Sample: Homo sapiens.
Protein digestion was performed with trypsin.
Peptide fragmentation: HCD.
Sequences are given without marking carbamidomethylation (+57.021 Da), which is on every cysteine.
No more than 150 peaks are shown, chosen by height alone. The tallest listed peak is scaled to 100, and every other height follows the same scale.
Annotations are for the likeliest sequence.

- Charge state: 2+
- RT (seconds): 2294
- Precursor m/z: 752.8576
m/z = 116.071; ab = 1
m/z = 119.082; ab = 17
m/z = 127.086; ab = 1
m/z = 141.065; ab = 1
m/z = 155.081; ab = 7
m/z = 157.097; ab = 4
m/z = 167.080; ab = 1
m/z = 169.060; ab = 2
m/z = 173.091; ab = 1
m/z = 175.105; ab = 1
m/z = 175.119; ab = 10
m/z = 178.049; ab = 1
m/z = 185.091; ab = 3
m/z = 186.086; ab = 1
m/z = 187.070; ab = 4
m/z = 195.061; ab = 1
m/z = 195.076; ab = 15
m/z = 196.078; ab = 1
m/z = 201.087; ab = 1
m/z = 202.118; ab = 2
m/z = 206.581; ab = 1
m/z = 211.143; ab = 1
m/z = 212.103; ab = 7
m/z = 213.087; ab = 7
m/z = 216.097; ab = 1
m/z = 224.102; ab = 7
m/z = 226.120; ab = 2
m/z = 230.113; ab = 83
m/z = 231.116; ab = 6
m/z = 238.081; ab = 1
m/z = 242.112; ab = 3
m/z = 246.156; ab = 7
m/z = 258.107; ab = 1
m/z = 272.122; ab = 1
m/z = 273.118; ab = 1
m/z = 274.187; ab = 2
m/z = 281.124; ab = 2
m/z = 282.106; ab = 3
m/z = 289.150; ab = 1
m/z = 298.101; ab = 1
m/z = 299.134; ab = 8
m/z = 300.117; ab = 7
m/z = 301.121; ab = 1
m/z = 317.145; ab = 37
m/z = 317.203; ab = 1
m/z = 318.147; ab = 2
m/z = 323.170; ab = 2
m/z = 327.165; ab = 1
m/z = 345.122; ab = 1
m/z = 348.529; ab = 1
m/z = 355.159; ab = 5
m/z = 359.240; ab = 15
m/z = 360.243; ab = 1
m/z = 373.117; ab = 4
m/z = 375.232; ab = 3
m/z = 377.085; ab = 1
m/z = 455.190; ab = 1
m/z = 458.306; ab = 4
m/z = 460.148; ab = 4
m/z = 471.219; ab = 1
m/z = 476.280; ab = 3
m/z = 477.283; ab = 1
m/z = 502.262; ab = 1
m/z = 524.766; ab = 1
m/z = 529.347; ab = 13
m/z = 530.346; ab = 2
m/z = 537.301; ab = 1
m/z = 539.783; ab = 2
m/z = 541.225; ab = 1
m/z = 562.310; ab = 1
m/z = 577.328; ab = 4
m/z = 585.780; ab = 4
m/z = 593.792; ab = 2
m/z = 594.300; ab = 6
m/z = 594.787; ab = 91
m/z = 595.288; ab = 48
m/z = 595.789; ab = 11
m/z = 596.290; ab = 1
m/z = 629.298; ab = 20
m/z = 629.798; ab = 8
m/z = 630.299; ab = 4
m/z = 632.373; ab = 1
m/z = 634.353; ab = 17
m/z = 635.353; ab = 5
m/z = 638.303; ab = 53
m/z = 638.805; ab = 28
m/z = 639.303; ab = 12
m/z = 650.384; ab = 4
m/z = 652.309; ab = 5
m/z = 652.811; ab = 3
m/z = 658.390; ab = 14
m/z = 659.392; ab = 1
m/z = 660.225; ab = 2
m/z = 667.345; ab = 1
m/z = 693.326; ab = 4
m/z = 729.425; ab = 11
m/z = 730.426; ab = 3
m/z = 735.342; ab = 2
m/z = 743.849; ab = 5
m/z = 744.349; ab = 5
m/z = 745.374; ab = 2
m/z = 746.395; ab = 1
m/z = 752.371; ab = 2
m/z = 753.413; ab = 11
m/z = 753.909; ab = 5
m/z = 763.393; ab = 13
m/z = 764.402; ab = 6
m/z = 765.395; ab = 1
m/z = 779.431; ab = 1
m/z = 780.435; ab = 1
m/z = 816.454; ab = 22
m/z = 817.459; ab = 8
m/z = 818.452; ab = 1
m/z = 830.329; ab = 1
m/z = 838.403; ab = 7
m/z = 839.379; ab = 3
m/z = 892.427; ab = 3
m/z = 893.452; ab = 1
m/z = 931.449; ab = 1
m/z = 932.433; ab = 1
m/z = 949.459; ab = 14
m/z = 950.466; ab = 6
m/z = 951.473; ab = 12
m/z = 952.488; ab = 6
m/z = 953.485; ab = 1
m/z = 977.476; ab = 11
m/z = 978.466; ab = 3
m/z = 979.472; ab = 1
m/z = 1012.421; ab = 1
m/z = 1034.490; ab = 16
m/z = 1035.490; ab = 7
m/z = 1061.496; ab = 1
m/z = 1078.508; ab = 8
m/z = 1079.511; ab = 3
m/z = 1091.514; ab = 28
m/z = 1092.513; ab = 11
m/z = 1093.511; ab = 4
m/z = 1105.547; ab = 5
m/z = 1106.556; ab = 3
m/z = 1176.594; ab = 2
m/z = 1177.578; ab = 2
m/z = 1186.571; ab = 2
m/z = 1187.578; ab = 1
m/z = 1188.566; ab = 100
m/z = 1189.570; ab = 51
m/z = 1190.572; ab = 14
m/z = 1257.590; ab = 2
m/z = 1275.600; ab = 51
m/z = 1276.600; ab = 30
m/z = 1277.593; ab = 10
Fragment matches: 175.12 y1, 246.16 y2, 359.24 y3, 458.31 y4, 529.35 y5, 658.39 y6, 729.43 y7, 816.45 y8, 594.30 y12²⁺, 230.11 b2, 317.15 b3, 471.22 b5, 585.78 y12-NH3²⁺, 1257.59 y13-NH3, 629.30 y13-NH3²⁺, 693.33 y14-NH3²⁺, 212.10 b2-H2O, 213.09 b2-NH3, 299.13 b3-H2O, 300.12 b3-NH3, 202.12 a2, 289.15 a3, 743.85 parent-NH3²⁺, 224.10 internal SPG-H2O, 242.11 internal SPG, 272.12 internal AEA, 231.12 b2 13C, 301.12 b3-NH3 13C, 318.15 b3 13C, 360.24 y3 13C, 530.35 y5 13C, 629.80 y13-NH3²⁺ 13C, 630.30 y13-NH3²⁺ 13C2, 659.39 y6 13C, 730.43 y7 13C, 744.35 parent-NH3²⁺ 13C, 817.46 y8 13C
Suggested sequence: TQSPGGCSAEAVLAR picked at isotope +1 - 0.90
Mods: only the fixed ones; Elemental formula: C60H102N20O23S; Share of listed intensity explained: 28%; Bond coverage: 11 of 14; Source protein: Protein HEXIM2 (HEXIM2, Q96MH2); Position in protein: 74-88; Species: Homo sapiens; Neutral mass: 1503.701 Da (M+1 peak); Order taken from the database: T1-Q2, P4-G5, G6-C7